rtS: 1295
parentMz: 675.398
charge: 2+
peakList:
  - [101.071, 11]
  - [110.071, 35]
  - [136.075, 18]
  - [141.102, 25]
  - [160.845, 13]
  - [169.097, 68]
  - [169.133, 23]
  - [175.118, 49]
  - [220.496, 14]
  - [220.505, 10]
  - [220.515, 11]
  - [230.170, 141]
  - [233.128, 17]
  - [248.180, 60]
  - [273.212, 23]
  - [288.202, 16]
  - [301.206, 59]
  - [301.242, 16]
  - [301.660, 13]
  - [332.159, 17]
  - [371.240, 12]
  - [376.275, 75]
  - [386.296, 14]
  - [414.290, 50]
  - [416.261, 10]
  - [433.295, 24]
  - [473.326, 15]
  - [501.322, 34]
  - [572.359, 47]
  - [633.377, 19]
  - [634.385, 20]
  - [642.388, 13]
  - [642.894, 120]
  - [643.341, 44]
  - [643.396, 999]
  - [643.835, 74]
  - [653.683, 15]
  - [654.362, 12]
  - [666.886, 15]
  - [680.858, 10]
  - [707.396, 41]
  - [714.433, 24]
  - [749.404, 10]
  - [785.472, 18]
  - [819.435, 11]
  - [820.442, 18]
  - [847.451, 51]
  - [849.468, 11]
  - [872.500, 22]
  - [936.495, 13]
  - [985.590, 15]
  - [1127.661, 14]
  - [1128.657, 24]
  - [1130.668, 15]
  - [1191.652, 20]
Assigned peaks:
y1	376.275
y4	707.396
y6	849.468
y7	936.495
b1	301.206
b2	414.290
b3	501.322
b4	572.359
b5	643.396
y5-CH4SO	714.433
y6-CH4SO	785.472
y7-CH4SO	872.500
y8-CH4SO	985.590
a1	273.212
a2	386.296
a3	473.326
precursor-NH3^2	666.886
int(AP-CO)	141.102
int(AP)	169.097
intact tag	230.170
Peptide: (+229.16)-ALSAAPSM(+15.99)K(+229.16) (confident)
Chemical formula: C53[13C]8H106N12[15N]2O17S
Cleavages seen: 6 of 8
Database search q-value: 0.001
Residues whose order the peaks leave open: P6-M8

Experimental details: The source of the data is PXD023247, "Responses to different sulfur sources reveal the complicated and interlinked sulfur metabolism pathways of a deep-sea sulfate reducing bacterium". Sample from Oceanidesulfovibrio marinus. The sample: run type: fraction series; strain: CS1; material: cells. Proteins were cut into peptides with trypsin. For these measurements the instrument was Q Exactive Plus and fragmentation was done by HCD.